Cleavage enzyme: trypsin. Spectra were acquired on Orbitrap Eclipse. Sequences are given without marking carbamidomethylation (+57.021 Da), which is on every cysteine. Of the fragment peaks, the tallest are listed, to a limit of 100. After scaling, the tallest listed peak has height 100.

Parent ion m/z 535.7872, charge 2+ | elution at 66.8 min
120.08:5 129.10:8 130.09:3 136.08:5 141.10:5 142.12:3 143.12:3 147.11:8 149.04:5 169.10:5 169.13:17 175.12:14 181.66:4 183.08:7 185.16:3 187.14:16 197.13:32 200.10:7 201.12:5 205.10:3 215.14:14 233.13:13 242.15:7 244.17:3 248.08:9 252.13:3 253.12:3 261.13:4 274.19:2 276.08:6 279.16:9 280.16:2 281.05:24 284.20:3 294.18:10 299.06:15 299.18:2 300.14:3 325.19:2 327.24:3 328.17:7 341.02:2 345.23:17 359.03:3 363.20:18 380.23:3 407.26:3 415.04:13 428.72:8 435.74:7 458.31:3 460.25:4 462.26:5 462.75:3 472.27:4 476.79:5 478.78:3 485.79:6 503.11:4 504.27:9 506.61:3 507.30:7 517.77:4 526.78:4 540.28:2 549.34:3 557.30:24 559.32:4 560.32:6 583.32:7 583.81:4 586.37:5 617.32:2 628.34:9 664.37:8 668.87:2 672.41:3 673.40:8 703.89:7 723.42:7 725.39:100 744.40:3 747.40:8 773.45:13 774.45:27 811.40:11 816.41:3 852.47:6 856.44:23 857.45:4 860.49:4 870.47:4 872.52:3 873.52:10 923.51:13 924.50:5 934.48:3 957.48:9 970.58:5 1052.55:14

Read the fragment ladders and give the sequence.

With m/z 535.7872 and charge 2+, the precursor has a neutral mass of 1069.560 Da.

Beginning at water plus a proton (19.018), read the y ions from the C-terminus:
y1 175.12: +156.10 = R
y3 345.23: +170.11 = a gap, perhaps A + V, or G + L/I
y4 460.25: +115.02 = D
y5 557.30: +97.05 = P
y6 628.34: +71.04 = A
y7 725.39: +97.05 = P
y8 856.44: +131.05 = M
y9 957.48: +101.04 = T
How far from the last y ion to MH+? 113.09 = L/I

Putting the steps together: LTMPAPD[gap 170.11]R. This is not a full sequence. Read L as L or I.

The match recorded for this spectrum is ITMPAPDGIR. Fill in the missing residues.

Gap 170.11 -> GI (170.106)
Whole peptide: calculated 1069.559 Da, measured 1069.560.

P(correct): 99%
Peak annotations: [(175.12, "y1"), (187.14, "a2"), (197.13, "b2-H2O"), (215.14, "b2"), (279.16, "y5(2+)"), (300.14, "internal MPA"), (328.17, "b3-H2O"), (345.23, "y3"), (363.20, "y7(2+)"), (428.72, "y8(2+)"), (460.25, "y4"), (526.78, "parent-H2O(2+)"), (540.28, "y5-NH3"), (557.30, "y5"), (628.34, "y6"), (725.39, "y7"), (856.44, "y8"), (957.48, "y9")]
Likely also present: AQAGLLEAEHQAIVR, 3+, precursor 535.96. Ions: b2 200.10, y2 274.19, y4 458.31, y5 586.37, y6 723.42, y7 852.47, y8 923.51, y9 1052.55